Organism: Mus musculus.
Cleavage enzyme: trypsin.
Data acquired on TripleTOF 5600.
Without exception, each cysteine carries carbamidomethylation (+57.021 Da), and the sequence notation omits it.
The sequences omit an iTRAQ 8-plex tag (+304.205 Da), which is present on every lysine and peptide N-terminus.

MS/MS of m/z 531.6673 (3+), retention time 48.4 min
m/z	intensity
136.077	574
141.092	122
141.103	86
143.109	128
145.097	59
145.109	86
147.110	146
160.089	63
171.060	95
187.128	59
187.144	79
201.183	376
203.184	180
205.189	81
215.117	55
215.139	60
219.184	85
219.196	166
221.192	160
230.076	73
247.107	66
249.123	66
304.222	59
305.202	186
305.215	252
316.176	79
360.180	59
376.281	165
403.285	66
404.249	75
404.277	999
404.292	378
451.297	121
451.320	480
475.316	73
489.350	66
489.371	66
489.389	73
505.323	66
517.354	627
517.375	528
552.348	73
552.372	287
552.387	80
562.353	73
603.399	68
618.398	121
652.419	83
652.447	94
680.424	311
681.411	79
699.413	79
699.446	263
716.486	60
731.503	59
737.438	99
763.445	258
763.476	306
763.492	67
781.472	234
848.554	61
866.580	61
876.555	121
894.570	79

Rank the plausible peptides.
VLYTLFTK - 99%

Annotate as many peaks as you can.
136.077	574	imm. Y
141.092	122	n/a
141.103	86	n/a
143.109	128	n/a
145.097	59	n/a
145.109	86	n/a
147.110	146	n/a
160.089	63	n/a
171.060	95	n/a
187.128	59	n/a
187.144	79	n/a
201.183	376	n/a
203.184	180	n/a
205.189	81	n/a
215.117	55	n/a
215.139	60	n/a
219.184	85	n/a
219.196	166	n/a
221.192	160	n/a
230.076	73	n/a
247.107	66	n/a
249.123	66	n/a
304.222	59	n/a
305.202	186	n/a
305.215	252	cleaved tag
316.176	79	n/a
360.180	59	n/a
376.281	165	a1
403.285	66	n/a
404.249	75	n/a
404.277	999	b1
404.292	378	n/a
451.297	121	n/a
451.320	480	y1
475.316	73	n/a
489.350	66	n/a
489.371	66	a2
489.389	73	n/a
505.323	66	n/a
517.354	627	n/a
517.375	528	n/a
552.348	73	n/a
552.372	287	y2
552.387	80	n/a
562.353	73	n/a
603.399	68	n/a
618.398	121	n/a
652.419	83	n/a
652.447	94	n/a
680.424	311	b3
681.411	79	y3-H2O
699.413	79	n/a
699.446	263	y3
716.486	60	n/a
731.503	59	n/a
737.438	99	n/a
763.445	258	n/a
763.476	306	b4-H2O
763.492	67	n/a
781.472	234	b4
848.554	61	n/a
866.580	61	n/a
876.555	121	b5-H2O
894.570	79	b5

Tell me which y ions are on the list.
y1, y2 and y3.

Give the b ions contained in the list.
b1, b3, b4 and b5.

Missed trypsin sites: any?
No site was missed.

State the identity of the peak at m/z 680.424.
The peak at m/z 680.424 comes from b3, that is, the first 3 residues (VLY), charge 1+.